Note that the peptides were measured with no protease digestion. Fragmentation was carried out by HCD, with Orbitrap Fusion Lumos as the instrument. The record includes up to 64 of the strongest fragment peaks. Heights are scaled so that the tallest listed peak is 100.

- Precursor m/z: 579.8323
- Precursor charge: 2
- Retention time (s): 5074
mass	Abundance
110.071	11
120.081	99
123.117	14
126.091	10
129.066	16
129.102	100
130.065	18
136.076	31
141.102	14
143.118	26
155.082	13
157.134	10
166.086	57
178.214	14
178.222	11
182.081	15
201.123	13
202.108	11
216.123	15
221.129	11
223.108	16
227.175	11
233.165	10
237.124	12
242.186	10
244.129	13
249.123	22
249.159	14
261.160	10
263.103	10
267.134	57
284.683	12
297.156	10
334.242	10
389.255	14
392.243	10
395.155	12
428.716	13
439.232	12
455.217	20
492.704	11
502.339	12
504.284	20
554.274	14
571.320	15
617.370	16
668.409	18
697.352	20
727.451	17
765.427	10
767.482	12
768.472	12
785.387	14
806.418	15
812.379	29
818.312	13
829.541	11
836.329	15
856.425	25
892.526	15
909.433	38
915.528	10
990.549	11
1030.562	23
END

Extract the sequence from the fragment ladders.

The precursor at m/z 579.8323, charge 2+, has a neutral mass of 1157.650 Da.

y ions read from the C-terminal end; the starting point is water plus a proton (19.018):
y1 166.086: +147.068 = F
y2 267.134: +101.048 = T
y ion 768.472: +501.338 = residues left unassigned
y ion 915.528: +147.056 = F
y ion 1030.562: +115.034 = D
Remainder from the last y ion to MH+: 128.10 = K

b series, read from the N-terminus, starting from a proton (1.007):
b2 244.129: +243.122 = possibly D + K, or R + S (order not shown)
b4 504.284: +260.155 = possibly F + L/I (order not shown)
b ion 892.526: +388.242 = residues left unassigned
MH+ less water exceeds the last b ion by 248.12, corresponding to possibly F + T (order not shown)

Across the two ladders, b 504.284 to the complement of y 768.472: 113.09 = L/I

Reading, N- to C-terminus: KDFL[388.242]TF (unresolved stretches are given as masses). L stands for leucine or isoleucine, which have the same mass.

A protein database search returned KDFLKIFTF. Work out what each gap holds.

388.242 = KIF (calculated 388.247)
The peptide's calculated mass is 1157.648 Da.

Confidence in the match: 0.99
Ions assigned:
ion	m/z
imm(F)	120.081
y1+	166.086
y2+	267.134
y8+	1030.562
y2-H2O+	249.123
b4+	504.284
b6-H2O+	727.451
prec-NH3++	571.320
b7+	892.526
FLK internal	389.255
b2+	244.129
FLKI internal	502.339
y6+	768.472
y7+	915.528